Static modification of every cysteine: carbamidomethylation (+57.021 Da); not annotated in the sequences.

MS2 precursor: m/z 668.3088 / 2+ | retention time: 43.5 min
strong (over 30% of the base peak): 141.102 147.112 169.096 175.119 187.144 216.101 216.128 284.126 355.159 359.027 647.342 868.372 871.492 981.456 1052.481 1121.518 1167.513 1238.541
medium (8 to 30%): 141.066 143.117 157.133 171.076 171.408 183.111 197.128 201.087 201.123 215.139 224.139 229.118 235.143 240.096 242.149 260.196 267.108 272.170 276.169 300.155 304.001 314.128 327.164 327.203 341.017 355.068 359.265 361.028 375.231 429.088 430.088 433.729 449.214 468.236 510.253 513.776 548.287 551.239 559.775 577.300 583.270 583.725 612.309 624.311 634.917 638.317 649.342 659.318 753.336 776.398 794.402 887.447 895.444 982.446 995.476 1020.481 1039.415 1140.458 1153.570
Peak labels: 355.159 (b4+), 284.126 (b3+), 868.372 (y7+), 169.096 (b2+), 141.102 (a2+), 981.456 (y8+), 1167.513 (y10+), 1238.541 (y11+), 147.112 (y1+), 1052.481 (y9+), 753.336 (y6+), 327.164 (a4+), 583.270 (b6+), 300.155 (internal DAL), 638.317 (y5+), 276.169 (y2-H2O+), 468.236 (b5+)
Candidate: PADALDDENTFK
Conf.: 0.99
Other contenders: none
Elemental formula: C57H86N14O23
Calculated mass: 1334.5990 Da
Precursor error: +3.0 ppm
Bonds covered: 8 of 11
Precursor neutral mass: 1334.603 Da
Specificity: one end was not made by the enzyme

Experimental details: Sampled organism(s): Bos taurus. Proteins were subjected to digestion with trypsin. Acquisition details: instrument Q Exactive, fragmentation HCD.